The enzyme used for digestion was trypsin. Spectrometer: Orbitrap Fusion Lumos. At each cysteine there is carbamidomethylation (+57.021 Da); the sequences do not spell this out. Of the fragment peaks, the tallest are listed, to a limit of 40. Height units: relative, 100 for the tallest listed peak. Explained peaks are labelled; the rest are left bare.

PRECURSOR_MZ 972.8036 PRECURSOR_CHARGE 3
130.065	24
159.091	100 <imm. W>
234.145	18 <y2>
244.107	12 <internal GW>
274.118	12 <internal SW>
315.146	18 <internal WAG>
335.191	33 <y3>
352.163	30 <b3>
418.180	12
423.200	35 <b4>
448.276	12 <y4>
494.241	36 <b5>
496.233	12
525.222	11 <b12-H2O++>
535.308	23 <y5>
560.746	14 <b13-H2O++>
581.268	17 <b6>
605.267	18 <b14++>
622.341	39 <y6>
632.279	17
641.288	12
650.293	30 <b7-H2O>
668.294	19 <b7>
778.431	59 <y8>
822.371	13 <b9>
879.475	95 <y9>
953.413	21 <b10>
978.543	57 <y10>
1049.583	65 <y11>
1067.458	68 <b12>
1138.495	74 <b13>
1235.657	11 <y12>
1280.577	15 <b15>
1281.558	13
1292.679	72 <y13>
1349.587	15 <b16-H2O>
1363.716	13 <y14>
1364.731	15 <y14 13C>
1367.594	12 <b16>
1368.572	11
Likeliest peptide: DVHAASSPGMGGAAASWAGWAVTGVSSLTSK
Confidence: very high
Theoretical neutral mass: 2915.3872 Da
Mass error: +0.6 ppm
Bond coverage: 24 of 30
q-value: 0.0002
Measured neutral mass: 2915.389 Da
Stretches of unproven order: D1-H3, P8-G9, G24-V25, S30-K31